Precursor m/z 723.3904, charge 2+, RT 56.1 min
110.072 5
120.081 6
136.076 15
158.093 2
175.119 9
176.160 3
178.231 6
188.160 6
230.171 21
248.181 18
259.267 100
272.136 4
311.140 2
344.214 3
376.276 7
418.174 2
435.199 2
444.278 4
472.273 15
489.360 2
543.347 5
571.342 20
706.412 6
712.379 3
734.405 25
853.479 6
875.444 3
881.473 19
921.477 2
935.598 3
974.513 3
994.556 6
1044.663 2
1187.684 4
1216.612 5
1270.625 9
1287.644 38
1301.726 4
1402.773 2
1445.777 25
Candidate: (tmt)-GGQVYFLYNR
Estimated confidence: confident
Mods: a TMT 6/10/11-plex tag on the N-terminus
Mass error: -0.2 ppm
Matched intensity: 48%
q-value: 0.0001
From protein: Transcription-repair-coupling factor (mfd, P37474)
Location: 832-841
Protein's organism: Bacillus subtilis
Measured neutral mass: 1444.766 Da
Order taken from the database: G1-G2, Y8-N9
Marked peaks: 120.081 is imm. F; 136.076 is imm. Y; 158.093 is y1-NH3; 175.119 is y1; 230.171 is whole tag; 272.136 is y2-NH3; 344.214 is b2; 435.199 is y3-NH3; 444.278 is a3; 472.273 is b3; 543.347 is a4; 571.342 is b4; 706.412 is a5; 712.379 is y5; 734.405 is b5; 853.479 is a6; 875.444 is y6; 881.473 is b6; 974.513 is y7; 994.556 is b7; 1445.777 is precursor

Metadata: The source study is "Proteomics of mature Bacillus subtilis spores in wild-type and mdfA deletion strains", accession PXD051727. The sample comes from Bacillus subtilis PY79. Recorded for this sample: strain: PY79; material: mature spores; extract: high pH reversed-phase peptide fraction; fraction: 5. The digest was prepared with trypsin. Source instrument: Orbitrap Fusion.